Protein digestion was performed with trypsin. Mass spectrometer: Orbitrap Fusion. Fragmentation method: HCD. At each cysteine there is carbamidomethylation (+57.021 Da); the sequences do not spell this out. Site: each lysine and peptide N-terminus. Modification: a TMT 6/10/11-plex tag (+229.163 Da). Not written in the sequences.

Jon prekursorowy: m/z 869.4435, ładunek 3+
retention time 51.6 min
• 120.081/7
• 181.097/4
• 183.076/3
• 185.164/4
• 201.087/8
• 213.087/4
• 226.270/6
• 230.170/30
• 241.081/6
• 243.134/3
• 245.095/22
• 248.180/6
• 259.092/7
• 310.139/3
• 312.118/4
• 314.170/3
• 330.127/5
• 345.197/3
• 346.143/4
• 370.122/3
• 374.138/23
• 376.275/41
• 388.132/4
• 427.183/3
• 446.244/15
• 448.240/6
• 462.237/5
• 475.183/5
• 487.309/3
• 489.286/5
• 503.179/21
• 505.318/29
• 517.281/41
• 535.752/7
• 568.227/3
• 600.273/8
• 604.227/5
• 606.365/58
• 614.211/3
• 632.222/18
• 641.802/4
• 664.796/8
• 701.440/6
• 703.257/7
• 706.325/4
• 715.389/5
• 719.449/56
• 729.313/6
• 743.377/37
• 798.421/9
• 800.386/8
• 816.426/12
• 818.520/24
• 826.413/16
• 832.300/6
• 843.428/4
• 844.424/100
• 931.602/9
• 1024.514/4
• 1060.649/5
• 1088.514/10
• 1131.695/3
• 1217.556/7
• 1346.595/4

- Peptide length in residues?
  19 residues long.

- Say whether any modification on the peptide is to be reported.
  Yes, record oxidation on M8.

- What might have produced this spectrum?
  SEAPETPM[+15.9949]EEEAELVLTEK [secure]

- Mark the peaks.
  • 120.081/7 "n/a"
• 181.097/4 "n/a"
• 183.076/3 "int. EA-H2O"
• 185.164/4 "n/a"
• 201.087/8 "int. EA"
• 213.087/4 "n/a"
• 226.270/6 "n/a"
• 230.170/30 "cleaved tag"
• 241.081/6 "int. EE-H2O"
• 243.134/3 "int. EL"
• 245.095/22 "int. PM[+15.9949]"
• 248.180/6 "n/a"
• 259.092/7 "int. EE"
• 310.139/3 "n/a"
• 312.118/4 "int. EEA-H2O"
• 314.170/3 "int. AEL"
• 330.127/5 "int. EEA"
• 345.197/3 "n/a"
• 346.143/4 "int. TPM[+15.9949]"
• 370.122/3 "int. EEE-H2O"
• 374.138/23 "int. PM[+15.9949]E"
• 376.275/41 "y1"
• 388.132/4 "int. EEE"
• 427.183/3 "int. EAPE"
• 446.244/15 "b2"
• 448.240/6 "n/a"
• 462.237/5 "n/a"
• 475.183/5 "int. ETPM[+15.9949]"
• 487.309/3 "y2-H2O"
• 489.286/5 "a3"
• 503.179/21 "int. PM[+15.9949]EE"
• 505.318/29 "y2"
• 517.281/41 "b3"
• 535.752/7 "n/a"
• 568.227/3 "n/a"
• 600.273/8 "n/a"
• 604.227/5 "n/a"
• 606.365/58 "y3"
• 614.211/3 "n/a"
• 632.222/18 "int. PM[+15.9949]EEE"
• 641.802/4 "n/a"
• 664.796/8 "n/a"
• 701.440/6 "y4-H2O"
• 703.257/7 "int. PM[+15.9949]EEEA"
• 706.325/4 "n/a"
• 715.389/5 "n/a"
• 719.449/56 "y4"
• 729.313/6 "n/a"
• 743.377/37 "b5"
• 798.421/9 "n/a"
• 800.386/8 "n/a"
• 816.426/12 "a6"
• 818.520/24 "y5"
• 826.413/16 "b6-H2O"
• 832.300/6 "n/a"
• 843.428/4 "n/a"
• 844.424/100 "b6"
• 931.602/9 "y6"
• 1024.514/4 "b8-CH4SO"
• 1060.649/5 "y7"
• 1088.514/10 "b8"
• 1131.695/3 "n/a"
• 1217.556/7 "b9"
• 1346.595/4 "b10"

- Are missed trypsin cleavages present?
  No.

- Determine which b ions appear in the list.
  b2, b3, b5, b6, b8, b9 and b10.